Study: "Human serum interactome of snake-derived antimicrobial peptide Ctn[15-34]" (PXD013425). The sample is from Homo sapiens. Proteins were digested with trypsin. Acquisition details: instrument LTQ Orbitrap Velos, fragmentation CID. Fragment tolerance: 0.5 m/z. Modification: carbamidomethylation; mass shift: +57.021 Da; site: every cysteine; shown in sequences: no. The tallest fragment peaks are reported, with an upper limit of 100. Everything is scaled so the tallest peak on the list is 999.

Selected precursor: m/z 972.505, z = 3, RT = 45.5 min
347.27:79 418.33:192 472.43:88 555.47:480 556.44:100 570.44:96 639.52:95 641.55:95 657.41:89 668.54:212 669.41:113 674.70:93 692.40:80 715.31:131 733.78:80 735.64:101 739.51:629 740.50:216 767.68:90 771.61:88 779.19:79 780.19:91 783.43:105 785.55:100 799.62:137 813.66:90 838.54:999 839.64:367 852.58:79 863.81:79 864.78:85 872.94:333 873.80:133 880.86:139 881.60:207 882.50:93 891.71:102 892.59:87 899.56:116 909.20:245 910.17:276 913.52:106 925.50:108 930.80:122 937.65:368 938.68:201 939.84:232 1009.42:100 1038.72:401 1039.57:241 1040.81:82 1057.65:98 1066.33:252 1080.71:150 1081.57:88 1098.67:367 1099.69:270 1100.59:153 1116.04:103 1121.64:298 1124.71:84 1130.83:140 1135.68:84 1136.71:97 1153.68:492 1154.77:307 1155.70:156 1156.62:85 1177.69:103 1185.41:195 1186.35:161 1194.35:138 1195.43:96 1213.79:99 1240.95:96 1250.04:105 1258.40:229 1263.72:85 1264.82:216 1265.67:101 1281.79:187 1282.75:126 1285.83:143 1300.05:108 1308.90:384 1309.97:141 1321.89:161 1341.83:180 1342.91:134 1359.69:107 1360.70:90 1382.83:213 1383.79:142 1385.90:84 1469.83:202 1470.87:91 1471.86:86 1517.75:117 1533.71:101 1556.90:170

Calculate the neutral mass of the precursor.
2914.493 Da, obtained as 3 × (m/z − 1.00728).

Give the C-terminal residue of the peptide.
K (lysine).

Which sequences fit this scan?
* WITKQQNAQGGFSSTQDTVVALHALSK - confident

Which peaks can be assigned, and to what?
347.27 is y3, 418.33 is y4, 555.47 is y5, 556.44 is y5 13C, 641.55 is y12^2, 657.41 is b5, 668.54 is y6, 669.41 is y6 13C, 735.64 is y14^2, 739.51 is y7, 740.50 is y7 13C, 767.68 is b14^2, 779.19 is y15^2, 785.55 is b6, 838.54 is y8, 839.64 is y8 13C, 852.58 is y16^2, 872.94 is y25^3 or b16-H2O^2, 899.56 is b7, 937.65 is y9, 938.68 is y9 13C, 1038.72 is y10, 1066.33 is y21^2, 1098.67 is b9, 1099.69 is b9 13C, 1124.71 is b21^2, 1135.68 is y11-H2O, 1136.71 is y11-NH3, 1153.68 is y11, 1154.77 is y11 13C, 1194.35 is y23^2, 1258.40 is y24^2, 1263.72 is y12-H2O, 1281.79 is y12, 1282.75 is y12 13C, 1308.90 is y25^2, 1341.83 is b25^2 or b12-H2O, 1359.69 is b12, 1360.70 is b12 13C, 1382.83 is y13, 1383.79 is y13 13C, 1469.83 is y14, 1470.87 is y14 13C, 1533.71 is b14, 1556.90 is y15

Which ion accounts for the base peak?
m/z 838.54 is y8: the last 8 residues (VALHALSK), charge 1+.